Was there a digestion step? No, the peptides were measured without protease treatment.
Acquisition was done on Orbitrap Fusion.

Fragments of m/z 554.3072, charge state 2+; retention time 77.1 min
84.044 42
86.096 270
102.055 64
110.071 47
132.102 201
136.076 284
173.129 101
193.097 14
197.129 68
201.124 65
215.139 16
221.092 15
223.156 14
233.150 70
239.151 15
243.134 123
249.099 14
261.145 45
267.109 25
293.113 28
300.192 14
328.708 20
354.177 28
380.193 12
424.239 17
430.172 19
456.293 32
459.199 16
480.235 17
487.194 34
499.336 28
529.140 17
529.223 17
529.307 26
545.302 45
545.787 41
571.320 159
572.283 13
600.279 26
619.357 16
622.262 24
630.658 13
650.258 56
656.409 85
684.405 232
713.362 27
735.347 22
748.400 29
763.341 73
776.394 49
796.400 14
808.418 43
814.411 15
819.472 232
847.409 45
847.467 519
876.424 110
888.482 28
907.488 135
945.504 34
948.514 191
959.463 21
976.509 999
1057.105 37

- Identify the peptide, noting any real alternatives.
  SLVRDLYEI, probability 0.99

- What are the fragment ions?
  132.102 [y1], 261.145 [y2], 808.418 [y6], 907.488 [y7], 201.124 [b2], 300.192 [b3], 456.293 [b4], 571.320 [b5], 684.405 [b6], 847.467 [b7], 424.239 [b7^2], 976.509 [b8], 243.134 [y2-18], 173.129 [a2], 656.409 [a6], 819.472 [a7], 948.514 [a8], 545.302 [precursor-18^2], 293.113 [internal YE], 84.044 [E-18 immonium], 86.096 [L/I immonium], 102.055 [E immonium], 136.076 [Y immonium]
Likely co-fragmented peptide: YGYEHILTL, charge 2, m/z 554.79; its peaks: 221.092 [b2], 233.150 [y2], 650.258 [b5], 763.341 [b6], 876.424 [b7], 888.482 [y7], 945.504 [y8]